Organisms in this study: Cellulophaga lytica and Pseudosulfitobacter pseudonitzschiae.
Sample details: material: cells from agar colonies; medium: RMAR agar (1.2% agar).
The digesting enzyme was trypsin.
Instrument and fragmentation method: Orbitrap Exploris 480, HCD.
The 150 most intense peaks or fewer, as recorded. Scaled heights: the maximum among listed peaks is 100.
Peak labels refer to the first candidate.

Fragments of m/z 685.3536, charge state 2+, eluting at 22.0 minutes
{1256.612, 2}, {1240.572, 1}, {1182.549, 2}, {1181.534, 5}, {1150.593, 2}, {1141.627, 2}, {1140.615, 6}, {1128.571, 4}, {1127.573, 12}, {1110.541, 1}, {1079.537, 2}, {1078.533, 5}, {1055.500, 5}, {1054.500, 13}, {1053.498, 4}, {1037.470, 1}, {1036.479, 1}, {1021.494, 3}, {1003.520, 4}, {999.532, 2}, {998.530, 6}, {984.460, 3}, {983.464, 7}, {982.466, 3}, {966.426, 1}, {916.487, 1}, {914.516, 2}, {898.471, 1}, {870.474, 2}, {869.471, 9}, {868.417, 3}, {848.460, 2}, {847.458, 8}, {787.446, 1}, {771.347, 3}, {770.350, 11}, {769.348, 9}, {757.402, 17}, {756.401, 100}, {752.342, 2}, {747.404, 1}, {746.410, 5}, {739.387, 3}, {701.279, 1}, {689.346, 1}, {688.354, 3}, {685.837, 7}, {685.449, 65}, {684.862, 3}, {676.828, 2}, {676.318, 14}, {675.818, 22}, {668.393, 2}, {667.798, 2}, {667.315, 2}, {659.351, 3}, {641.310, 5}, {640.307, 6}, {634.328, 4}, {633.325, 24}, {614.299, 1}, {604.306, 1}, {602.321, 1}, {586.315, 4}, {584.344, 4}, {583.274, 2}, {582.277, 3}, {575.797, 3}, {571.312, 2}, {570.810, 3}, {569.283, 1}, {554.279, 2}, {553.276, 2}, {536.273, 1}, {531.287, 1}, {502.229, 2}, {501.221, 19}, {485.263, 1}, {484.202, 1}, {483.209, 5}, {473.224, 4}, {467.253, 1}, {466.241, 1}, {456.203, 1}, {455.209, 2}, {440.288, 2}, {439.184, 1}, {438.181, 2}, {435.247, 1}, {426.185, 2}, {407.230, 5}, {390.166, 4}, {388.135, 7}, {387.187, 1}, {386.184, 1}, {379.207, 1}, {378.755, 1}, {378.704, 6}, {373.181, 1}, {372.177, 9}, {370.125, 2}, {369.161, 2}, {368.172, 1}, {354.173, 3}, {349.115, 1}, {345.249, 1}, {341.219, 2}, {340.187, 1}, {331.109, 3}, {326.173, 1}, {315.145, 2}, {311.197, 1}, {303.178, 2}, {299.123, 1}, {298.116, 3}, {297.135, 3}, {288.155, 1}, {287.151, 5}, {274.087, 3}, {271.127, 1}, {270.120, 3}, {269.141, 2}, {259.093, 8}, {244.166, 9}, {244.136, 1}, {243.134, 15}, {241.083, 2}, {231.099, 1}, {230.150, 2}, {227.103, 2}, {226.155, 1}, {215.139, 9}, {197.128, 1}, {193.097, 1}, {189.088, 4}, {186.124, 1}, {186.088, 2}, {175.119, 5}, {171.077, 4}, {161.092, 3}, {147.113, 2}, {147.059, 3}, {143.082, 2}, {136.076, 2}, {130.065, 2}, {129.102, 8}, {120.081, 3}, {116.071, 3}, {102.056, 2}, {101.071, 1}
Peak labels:
immonium Q: 101.071
immonium E: 102.056
y1: 175.119
a2: 215.139
internal EE-28: 231.099
internal EE-18: 241.083
b2: 243.134
b2 M+1: 244.136
internal EE: 259.093
internal EIP: 340.187
b3-18: 354.173
internal EEE-18: 370.125
b3: 372.177
b3 M+1: 373.181
y7^2+: 378.704
y7^2+ M+1: 379.207
internal EEE: 388.135
y8^2+: 435.247
a4: 473.224
b4-18: 483.209
b4: 501.221
b4 M+1: 502.229
y4: 531.287
y5: 602.321
b5: 614.299
y6: 659.351
y7-17: 739.387
y7: 756.401
y7 M+1: 757.402
y8: 869.471
y8 M+1: 870.474
y9: 998.530
y9 M+1: 999.532
y10-17: 1110.541
y10: 1127.573
y10 M+1: 1128.571
y11: 1256.612
Candidate peptides:
1. IEEEIPGAQVER (99%)
Formula: C58H96N16O22
Explained intensity: 39%
Protein: OmpA/MotB domain protein (Celly_1728, F0RBD0)
Position in protein: 90-101
Organism: Cellulophaga lytica
Observed mass: 1368.693 Da
Order taken from the database: Q9-E11
Further peaks fit a co-eluting peptide: QWANVESSYQR (2+), giving y2 303.178, b2 315.145, b3 386.184, y3 466.241, y4 553.276, y5 640.307, y6 769.348, y7 868.417, y8 982.466, y9 1053.498